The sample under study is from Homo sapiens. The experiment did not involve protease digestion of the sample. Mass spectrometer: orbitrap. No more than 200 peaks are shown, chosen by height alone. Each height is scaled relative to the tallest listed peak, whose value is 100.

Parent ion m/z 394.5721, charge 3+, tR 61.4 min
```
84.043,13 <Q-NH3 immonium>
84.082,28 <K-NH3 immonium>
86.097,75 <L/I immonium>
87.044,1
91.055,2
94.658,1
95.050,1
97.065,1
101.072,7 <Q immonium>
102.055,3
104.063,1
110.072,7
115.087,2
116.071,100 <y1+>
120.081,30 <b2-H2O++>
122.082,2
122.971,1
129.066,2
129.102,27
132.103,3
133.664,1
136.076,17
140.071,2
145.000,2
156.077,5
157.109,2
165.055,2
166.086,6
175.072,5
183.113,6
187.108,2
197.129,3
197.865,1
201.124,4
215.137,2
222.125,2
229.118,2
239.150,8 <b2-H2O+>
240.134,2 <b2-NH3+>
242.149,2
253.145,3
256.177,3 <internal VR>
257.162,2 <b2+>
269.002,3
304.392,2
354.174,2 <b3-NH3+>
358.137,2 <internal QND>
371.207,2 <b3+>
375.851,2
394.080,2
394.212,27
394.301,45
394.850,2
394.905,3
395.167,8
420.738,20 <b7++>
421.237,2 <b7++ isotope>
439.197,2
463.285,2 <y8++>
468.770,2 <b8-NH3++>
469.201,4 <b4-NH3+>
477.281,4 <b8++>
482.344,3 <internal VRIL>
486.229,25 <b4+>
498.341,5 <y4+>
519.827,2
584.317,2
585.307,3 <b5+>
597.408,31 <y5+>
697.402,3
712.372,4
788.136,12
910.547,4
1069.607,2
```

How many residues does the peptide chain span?
The peptide is 10 residues long.

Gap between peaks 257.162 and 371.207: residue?
With a residue mass of 114.043, asparagine (N) matches the gap of 114.045.

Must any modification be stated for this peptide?
No.

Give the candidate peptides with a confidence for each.
1. KQNDVVRILP 0.99

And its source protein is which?
E3 ubiquitin-protein ligase RNF130 (RNF130, Q86XS8), residues 272 to 281.